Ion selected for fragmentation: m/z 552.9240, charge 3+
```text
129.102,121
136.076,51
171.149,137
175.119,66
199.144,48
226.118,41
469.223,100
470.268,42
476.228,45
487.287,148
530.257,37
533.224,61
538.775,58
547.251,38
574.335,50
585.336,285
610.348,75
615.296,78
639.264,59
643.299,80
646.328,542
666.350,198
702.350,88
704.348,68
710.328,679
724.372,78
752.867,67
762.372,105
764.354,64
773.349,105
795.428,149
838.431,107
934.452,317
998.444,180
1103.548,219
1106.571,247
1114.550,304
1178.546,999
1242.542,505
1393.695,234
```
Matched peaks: 175.12 [y(1) +R], 710.33 [y(6)], 838.43 [y(7) +K], 998.44 [y(8) +C(+57.02)], 1242.54 [y(10) +PM(+15.99)], 199.14 [b(2) +VV], 646.33 [y(6)-CH4SO], 934.45 [y(8)-CH4SO], 1178.55 [y(10)-CH4SO], 171.15 [a(2)], 547.25 [prec-NH3^3], 533.22 [internal-PM(+15.99)C(+57.02)K]
Ranked matches:
- VVTDPM(+15.99)C(+57.02)KPFSM(+15.99)GR, very likely
Formula: C69H113N19O22S3
Calculated mass: 1655.7470 Da
Precursor error: +1.9 ppm
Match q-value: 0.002
Protein: Glycerol-3-phosphate acyltransferase, chloroplastic (CHLRE_02g143000v5, A0A2K3E3Z9)
Measured neutral mass: 1655.750 Da

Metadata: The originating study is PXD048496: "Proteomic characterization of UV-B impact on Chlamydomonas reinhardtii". The sample originates from Chlamydomonas reinhardtii. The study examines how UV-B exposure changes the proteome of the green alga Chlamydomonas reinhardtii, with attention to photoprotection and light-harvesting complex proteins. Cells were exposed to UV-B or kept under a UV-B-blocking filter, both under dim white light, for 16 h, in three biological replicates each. Recorded for this sample: material: cells, membrane-enriched pellet; treatment: UV-B; time: 16 h; medium: High Salt Medium. Proteins were cut into peptides with trypsin. The instrument in this experiment was Q Exactive HF.